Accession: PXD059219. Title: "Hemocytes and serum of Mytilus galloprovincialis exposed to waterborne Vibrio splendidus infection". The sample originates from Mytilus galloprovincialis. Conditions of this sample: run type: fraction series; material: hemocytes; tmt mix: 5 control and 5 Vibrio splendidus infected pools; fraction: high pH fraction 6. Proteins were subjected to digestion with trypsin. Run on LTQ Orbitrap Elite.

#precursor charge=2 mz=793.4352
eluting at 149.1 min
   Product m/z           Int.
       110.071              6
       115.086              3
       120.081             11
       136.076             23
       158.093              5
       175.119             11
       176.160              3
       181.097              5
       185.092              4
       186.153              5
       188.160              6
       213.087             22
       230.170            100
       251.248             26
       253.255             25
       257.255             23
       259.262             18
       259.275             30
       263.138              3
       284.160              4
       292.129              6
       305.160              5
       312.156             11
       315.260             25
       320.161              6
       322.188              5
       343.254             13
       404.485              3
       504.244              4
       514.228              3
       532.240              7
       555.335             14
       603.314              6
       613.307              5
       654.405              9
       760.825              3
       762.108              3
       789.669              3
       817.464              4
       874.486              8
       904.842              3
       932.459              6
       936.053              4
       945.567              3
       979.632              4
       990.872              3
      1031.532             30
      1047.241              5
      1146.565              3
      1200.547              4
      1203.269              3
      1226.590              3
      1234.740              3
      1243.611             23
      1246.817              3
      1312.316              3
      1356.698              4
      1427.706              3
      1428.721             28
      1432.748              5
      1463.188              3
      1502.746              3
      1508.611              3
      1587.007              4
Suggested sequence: (+229.16)-LPDVYGVYQFR
Confidence: high, 99%
Lower-ranked matches: none found
Mods: a TMT 6/10/11-plex tag on the N-terminus | Backbone bonds with an ion: 9 of 10 | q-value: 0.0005 | Order not fixed by the main ion series: Y8-Q9
Fragment ions: y1 at 175.119; y2 at 322.188; y4 at 613.307; y7 at 932.459; y8 at 1031.532; y9 at 1146.565; y10 at 1243.611; b1 at 343.254; b3 at 555.335; b4 at 654.405; b5 at 817.464; b6 at 874.486; y1-NH3 at 158.093; y2-NH3 at 305.160; y10-NH3 at 1226.590; a1 at 315.260; int(PDV) at 312.156; int(VYG) at 320.161; int(PDVYG) at 532.240; imm F at 120.081; imm Y at 136.076; intact tag at 230.170